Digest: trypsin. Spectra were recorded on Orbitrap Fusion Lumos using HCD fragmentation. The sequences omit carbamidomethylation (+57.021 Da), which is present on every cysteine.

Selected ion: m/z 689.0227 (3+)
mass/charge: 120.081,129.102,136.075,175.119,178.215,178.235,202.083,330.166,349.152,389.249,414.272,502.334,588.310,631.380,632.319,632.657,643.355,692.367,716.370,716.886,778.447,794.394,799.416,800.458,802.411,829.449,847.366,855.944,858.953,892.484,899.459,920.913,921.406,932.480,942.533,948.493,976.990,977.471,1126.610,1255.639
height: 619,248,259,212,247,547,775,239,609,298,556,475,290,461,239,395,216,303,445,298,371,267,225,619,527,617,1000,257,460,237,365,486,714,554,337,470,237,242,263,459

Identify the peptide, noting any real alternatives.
{"SNFIGYKDFTNFEITIR": 0.99}

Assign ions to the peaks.
202.08,b(2)
120.08,imm F
349.15,b(3)
932.48,y(15)²⁺
802.41,y(13)²⁺
502.33,y(4)
631.38,y(5)
858.95,y(14)²⁺
1255.64,y(10)
778.45,y(6)
692.37,y(11)²⁺
389.25,y(3)
136.08,imm Y
892.48,y(7)
175.12,y(1)

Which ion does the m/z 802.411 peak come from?
The peak at m/z 802.411 belongs to y(13)²⁺, i.e. the last 13 residues (GYKDFTNFEITIR), charge 2+.

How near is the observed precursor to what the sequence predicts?
+7.1 ppm, based on a calculated m/z of 689.0178.

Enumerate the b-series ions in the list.
b2 and b3.